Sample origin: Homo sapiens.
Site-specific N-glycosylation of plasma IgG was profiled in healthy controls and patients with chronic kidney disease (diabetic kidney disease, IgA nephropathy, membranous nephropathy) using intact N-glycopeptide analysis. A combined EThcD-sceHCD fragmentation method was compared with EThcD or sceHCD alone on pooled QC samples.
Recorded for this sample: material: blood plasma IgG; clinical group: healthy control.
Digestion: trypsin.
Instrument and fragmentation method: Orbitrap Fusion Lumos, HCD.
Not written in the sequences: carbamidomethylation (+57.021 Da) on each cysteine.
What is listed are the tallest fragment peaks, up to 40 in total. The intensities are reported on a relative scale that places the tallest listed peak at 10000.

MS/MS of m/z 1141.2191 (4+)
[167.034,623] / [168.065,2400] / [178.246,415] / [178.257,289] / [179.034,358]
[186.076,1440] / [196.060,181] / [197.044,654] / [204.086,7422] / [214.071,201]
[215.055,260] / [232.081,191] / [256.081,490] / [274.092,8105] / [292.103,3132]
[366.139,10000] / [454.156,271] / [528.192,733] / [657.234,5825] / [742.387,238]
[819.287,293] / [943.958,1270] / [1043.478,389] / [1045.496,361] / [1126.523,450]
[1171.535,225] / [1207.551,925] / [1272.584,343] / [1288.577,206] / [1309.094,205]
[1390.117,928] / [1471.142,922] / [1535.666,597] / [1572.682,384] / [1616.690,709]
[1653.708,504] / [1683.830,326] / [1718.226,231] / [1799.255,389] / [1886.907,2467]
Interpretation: LANLTQGEDQYYLR plus an N-glycan near 2878 Da; its composition is open
Chance of being right: 0.90
Observed mass: 4560.847 Da
Peak annotations:
[167.034,623] "none" / [168.065,2400] "HexNAc-2H2O oxonium" / [178.246,415] "none" / [178.257,289] "none" / [179.034,358] "none"
[186.076,1440] "HexNAc-H2O oxonium" / [196.060,181] "none" / [197.044,654] "none" / [204.086,7422] "HexNAc oxonium" / [214.071,201] "none"
[215.055,260] "none" / [232.081,191] "none" / [256.081,490] "none" / [274.092,8105] "NeuAc-H2O oxonium" / [292.103,3132] "NeuAc oxonium"
[366.139,10000] "HexHexNAc oxonium" / [454.156,271] "none" / [528.192,733] "Hex2HexNAc oxonium" / [657.234,5825] "HexHexNAcNeuAc oxonium" / [742.387,238] "y5"
[819.287,293] "none" / [943.958,1270] "Y1++" / [1043.478,389] "y8" / [1045.496,361] "Y2++" / [1126.523,450] "Y3++"
[1171.535,225] "y9" / [1207.551,925] "Y4++" / [1272.584,343] "y10" / [1288.577,206] "Y5++" / [1309.094,205] "none"
[1390.117,928] "none" / [1471.142,922] "none" / [1535.666,597] "none" / [1572.682,384] "none" / [1616.690,709] "none"
[1653.708,504] "none" / [1683.830,326] "Y0" / [1718.226,231] "none" / [1799.255,389] "none" / [1886.907,2467] "Y1"